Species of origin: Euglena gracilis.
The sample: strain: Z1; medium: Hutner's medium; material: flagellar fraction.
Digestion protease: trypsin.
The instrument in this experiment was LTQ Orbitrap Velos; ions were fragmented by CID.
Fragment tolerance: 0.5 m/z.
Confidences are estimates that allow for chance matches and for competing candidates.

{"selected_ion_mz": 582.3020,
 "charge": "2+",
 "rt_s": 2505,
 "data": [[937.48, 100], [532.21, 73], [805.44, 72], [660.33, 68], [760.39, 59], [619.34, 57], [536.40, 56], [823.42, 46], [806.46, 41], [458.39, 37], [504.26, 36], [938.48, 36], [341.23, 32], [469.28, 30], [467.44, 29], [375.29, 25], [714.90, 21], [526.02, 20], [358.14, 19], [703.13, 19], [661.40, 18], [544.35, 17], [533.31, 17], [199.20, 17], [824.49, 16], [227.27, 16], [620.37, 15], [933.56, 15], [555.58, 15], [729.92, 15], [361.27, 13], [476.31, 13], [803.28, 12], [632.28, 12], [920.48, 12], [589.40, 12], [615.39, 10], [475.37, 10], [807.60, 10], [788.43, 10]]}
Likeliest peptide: ILNYQGNWR, confident
Theoretical neutral mass: 1162.5883 Da; Mass error: +0.9 ppm; Share of listed intensity explained: 52%; Residues the ladder does not order: W8-R9
Matched peaks:
y2	361.27
y3	475.37
y4	532.21
y5	660.33
y6	823.42
y7	937.48
y7++	469.28
y8++	526.02
b2	227.27
b3	341.23
b4	504.26
b5	632.28
b7	803.28
b5-NH3	615.39
a2	199.20
a4	476.31
y4 isotope	533.31
y5 isotope	661.40
y6 isotope	824.49
y7 isotope	938.48